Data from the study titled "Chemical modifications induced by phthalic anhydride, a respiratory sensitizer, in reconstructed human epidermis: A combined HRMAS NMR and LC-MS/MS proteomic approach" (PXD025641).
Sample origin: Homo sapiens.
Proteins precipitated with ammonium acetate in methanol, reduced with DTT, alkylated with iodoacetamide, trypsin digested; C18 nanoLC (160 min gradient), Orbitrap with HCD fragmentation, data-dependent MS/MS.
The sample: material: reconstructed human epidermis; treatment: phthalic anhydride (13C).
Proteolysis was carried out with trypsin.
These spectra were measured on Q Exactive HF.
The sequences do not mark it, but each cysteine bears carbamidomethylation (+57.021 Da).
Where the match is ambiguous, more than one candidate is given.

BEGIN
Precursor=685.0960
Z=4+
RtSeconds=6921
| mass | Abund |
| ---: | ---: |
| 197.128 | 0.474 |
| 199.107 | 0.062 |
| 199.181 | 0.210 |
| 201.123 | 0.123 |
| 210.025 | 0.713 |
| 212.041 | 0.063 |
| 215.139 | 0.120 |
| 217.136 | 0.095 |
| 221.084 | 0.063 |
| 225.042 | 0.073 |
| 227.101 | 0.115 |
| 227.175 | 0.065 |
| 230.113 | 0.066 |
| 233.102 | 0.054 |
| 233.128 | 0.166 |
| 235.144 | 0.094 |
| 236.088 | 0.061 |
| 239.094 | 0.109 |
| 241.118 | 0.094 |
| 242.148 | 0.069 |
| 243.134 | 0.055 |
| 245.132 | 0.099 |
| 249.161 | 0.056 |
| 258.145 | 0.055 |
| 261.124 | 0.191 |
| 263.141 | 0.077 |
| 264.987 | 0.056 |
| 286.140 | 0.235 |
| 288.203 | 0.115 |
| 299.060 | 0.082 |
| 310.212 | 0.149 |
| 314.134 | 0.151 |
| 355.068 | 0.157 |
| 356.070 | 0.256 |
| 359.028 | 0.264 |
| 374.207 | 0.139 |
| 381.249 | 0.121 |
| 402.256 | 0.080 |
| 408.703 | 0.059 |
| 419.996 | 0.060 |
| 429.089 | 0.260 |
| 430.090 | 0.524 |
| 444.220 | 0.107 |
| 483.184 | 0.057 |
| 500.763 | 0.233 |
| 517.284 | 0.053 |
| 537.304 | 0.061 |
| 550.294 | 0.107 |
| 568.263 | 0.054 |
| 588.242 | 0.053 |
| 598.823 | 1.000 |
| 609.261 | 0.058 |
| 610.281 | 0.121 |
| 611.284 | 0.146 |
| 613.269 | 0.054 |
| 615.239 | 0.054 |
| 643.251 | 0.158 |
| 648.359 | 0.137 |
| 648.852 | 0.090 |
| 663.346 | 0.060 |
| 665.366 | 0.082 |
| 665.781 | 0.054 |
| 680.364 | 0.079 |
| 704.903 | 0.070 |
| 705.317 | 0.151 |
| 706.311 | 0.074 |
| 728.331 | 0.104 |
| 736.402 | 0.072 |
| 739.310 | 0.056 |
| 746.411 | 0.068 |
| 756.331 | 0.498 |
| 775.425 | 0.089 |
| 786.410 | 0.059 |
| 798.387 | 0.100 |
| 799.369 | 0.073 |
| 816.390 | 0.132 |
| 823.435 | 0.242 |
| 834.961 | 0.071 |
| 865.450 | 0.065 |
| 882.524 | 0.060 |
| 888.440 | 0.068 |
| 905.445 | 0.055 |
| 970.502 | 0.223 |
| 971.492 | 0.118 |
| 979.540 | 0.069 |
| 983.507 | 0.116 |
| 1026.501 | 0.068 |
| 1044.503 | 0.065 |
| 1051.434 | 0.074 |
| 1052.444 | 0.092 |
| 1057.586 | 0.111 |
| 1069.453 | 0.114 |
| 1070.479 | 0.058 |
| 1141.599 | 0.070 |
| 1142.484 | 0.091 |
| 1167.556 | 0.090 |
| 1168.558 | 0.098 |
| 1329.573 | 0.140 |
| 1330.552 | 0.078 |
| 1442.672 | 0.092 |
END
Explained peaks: y11(2+) at 598.823 | b6 at 756.331 | y9(2+) at 500.763 | b5 at 643.251 | int. PES at 314.134 | int. LVP at 310.212 | b11 at 1329.573 | int. PYL at 374.207 | y12(2+) at 648.359 | y7 at 816.390 | int. PVIA at 381.249 | b9 at 1069.453 | y10(2+) at 550.294 | y8(2+) at 444.220 | a6 at 728.331 | y7-18 at 798.387 | b21(2+) at 1168.558 | b9-17 at 1052.444 | b12 at 1442.672 | y3 at 402.256 | b9-18 at 1051.434 | y7-17 at 799.369 | y15(2+) at 834.961 | y13(2+) at 704.903 | y7(2+) at 408.703 | b6-17 at 739.310 | y4 at 517.284
Putative peptide: FNDEHIPESPYLVPVIAPSDDARR
Probability: 0.99
Mass error: +1.5 ppm; Bond coverage: 12 of 23; Protein: Filamin-B (FLNB, O75369); Organism: Homo sapiens; Order not shown by the fragments: F1-H5, P7-S9, P10-Y11, P18-D20, A22-R24